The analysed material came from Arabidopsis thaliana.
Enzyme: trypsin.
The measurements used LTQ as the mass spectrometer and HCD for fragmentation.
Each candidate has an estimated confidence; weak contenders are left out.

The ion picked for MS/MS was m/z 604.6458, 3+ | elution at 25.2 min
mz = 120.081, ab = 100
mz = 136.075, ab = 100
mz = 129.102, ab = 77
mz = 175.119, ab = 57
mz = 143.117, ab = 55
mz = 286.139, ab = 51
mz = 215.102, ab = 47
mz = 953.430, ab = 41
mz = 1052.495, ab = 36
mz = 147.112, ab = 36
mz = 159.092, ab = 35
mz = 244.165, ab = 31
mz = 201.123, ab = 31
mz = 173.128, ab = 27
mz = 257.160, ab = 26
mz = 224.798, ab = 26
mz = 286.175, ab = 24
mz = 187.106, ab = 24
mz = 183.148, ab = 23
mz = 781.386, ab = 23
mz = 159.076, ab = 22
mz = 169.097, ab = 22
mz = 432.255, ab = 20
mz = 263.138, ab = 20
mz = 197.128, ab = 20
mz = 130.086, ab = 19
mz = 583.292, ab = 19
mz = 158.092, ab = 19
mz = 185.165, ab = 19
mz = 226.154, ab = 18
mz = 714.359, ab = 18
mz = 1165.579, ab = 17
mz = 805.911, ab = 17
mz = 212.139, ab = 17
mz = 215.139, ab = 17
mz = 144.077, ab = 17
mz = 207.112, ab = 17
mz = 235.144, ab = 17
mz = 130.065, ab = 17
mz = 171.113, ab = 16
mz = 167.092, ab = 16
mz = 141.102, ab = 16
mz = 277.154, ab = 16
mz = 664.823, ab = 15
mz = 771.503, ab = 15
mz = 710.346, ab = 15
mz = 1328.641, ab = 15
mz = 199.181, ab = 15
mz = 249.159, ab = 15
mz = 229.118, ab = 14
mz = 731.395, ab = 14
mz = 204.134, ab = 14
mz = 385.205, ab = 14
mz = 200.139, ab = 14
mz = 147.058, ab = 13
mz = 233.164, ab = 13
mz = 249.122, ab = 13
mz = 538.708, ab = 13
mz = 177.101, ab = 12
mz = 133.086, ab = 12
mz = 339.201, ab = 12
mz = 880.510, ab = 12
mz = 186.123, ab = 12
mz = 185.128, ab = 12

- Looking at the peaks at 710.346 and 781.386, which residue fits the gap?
  Observed difference: 71.040. Matching residue: alanine (A). Residue mass: 71.037.

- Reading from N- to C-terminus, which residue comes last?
  R, arginine.

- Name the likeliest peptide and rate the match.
  VDAVVYLVD[Carbamidomethyl]AYDKER
Confidence: 90%

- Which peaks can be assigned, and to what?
  136.075 imm(Y), 158.092 y1-NH3, 175.119 y1, 187.106 a2, 215.102 b2, 286.139 b3, 385.205 b4, 432.255 y3, 583.292 y9^2, 664.823 y10^2, 710.346 y5, 714.359 y11^2, 781.386 y6, 953.430 y7, 1052.495 y8, 1165.579 y9, 1328.641 y10

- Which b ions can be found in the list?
  b2, b3 and b4.

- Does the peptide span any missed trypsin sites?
  The count is 1, after K13.